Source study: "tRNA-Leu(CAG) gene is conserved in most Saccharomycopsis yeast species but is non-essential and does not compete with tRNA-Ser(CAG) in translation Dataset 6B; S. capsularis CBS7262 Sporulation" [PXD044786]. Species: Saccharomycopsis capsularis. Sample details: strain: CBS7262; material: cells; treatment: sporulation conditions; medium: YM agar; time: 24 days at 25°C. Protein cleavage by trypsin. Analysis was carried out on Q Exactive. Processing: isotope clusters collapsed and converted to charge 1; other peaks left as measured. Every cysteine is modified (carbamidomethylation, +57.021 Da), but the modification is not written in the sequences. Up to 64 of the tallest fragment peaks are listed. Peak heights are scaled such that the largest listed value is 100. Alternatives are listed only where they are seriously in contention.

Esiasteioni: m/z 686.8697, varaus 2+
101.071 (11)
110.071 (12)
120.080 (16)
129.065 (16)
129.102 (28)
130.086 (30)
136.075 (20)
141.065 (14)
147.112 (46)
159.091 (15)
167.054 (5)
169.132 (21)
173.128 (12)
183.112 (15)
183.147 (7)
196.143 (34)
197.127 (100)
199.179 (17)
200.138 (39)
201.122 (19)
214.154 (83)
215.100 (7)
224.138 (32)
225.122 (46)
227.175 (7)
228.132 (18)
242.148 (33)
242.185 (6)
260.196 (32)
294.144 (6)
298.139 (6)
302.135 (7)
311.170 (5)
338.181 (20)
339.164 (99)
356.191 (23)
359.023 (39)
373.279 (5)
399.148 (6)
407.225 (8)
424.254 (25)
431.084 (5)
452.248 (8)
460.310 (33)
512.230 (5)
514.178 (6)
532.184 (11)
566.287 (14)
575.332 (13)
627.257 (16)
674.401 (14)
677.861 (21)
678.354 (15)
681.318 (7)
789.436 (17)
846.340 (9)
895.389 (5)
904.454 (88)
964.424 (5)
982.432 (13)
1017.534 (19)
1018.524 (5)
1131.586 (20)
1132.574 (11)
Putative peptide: QLNIDDVDSIIK (confidence 99%)
PTMs: none
Calculated monoisotopic mass: 1371.7246 Da
Mass error: +0.2 ppm
Intensity explained: 68%
Cleavages seen: 10 of 11
Peak annotations:
147.112 → y1
260.196 → y2
373.279 → y3
460.310 → y4
575.332 → y5
674.401 → y6
789.436 → y7
904.454 → y8
1017.534 → y9
1131.586 → y10
566.287 → y10^2+
242.148 → b2
356.191 → b3
129.102 → y1-18
130.086 → y1-17
242.185 → y2-18
224.138 → b2-18
225.122 → b2-17
338.181 → b3-18
339.164 → b3-17
452.248 → b4-17
681.318 → b6-18
982.432 → b9-18
101.071 → a1
214.154 → a2
677.861 → parent-18^2+
678.354 → parent-17^2+
173.128 → int(SI-28)
183.112 → int(SI-18)
199.179 → int(II-28)
200.138 → int(LN-28)
201.122 → int(SI)
215.100 → int(DV)
227.175 → int(II)
228.132 → int(LN)
302.135 → int(VDS)